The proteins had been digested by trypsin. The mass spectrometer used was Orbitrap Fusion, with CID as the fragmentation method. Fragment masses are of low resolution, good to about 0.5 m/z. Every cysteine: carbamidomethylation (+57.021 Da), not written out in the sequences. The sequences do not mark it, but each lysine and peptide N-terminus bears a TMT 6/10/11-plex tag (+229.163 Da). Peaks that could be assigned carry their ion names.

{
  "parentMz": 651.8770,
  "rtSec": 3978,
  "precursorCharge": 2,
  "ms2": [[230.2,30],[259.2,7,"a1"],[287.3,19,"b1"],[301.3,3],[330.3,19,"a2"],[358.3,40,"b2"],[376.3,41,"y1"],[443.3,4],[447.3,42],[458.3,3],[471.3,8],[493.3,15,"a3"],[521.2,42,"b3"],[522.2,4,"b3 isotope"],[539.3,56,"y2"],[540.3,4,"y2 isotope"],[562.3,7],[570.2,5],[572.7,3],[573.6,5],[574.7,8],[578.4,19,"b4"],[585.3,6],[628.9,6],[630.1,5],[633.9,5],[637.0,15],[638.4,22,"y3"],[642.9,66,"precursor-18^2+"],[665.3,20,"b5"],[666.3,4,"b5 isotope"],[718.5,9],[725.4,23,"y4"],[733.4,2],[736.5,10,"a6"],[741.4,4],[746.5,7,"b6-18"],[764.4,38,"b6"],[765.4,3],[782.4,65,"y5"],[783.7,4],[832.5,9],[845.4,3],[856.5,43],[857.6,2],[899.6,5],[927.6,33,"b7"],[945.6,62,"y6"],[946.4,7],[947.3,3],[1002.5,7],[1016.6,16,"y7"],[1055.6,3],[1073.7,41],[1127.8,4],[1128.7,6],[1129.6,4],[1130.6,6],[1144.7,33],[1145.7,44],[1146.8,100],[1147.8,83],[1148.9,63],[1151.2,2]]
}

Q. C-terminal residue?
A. Lysine, i.e. K.

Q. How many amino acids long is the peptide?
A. 8 residues long.

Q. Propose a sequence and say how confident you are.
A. GAYGSVYK (0.99)

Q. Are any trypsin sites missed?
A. No missed sites.

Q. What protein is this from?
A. non-specific serine/threonine protein kinase (PAPYR_1195, A0ABQ8UVB0), residues 24 to 31.